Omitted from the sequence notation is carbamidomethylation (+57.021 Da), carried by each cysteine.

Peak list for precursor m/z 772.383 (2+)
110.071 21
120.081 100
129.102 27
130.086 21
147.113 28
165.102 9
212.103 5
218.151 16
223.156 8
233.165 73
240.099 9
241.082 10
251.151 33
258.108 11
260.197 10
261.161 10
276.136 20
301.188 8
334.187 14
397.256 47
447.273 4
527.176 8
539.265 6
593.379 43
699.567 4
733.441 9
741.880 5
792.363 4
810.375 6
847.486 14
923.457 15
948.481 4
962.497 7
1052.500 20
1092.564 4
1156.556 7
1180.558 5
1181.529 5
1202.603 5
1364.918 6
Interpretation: LFQEDNGM[+15.9949]PVHLK - 90%
Formula: C68H106N18O21S; Monoisotopic mass: 1542.7501 Da; Matched intensity: 76%; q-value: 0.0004; Protein match: Cytochrome c oxidase subunit 7A2, mitochondrial (Cox7a2, P48771); Location: 34-46
Peak labels:
| m/z | ion |
|---|---|
| 120.081 | immonium F |
| 233.165 | a2+ |
| 397.256 | y3+ |
| 593.379 | y5+ |
| 251.151 | int(HL) |
| 147.113 | y1+ |
| 129.102 | y1-H2O+ |
| 130.086 | y1-NH3+ |
| 110.071 | immonium H |
| 276.136 | int(FQ) |
| 847.486 | y8-CH4SO+ |
| 334.187 | int(PVH) |
| 258.108 | int(QE) |
| 261.161 | b2+ |
| 260.197 | y2+ |
| 733.441 | y7-CH4SO+ |
| 240.099 | int(QE-H2O) |
| 223.156 | int(HL-CO) |
| 447.273 | int(PVHL) |

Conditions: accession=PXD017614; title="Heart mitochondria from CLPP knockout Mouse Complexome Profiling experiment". The sample was prepared from Mus musculus. Sample conditions: material: heart mitochondria; extract: digitonin, BN-PAGE gel slices. The digest was prepared with trypsin. Instrument used: Q Exactive. Processing: isotope clusters collapsed and converted to charge 1; other peaks left as measured.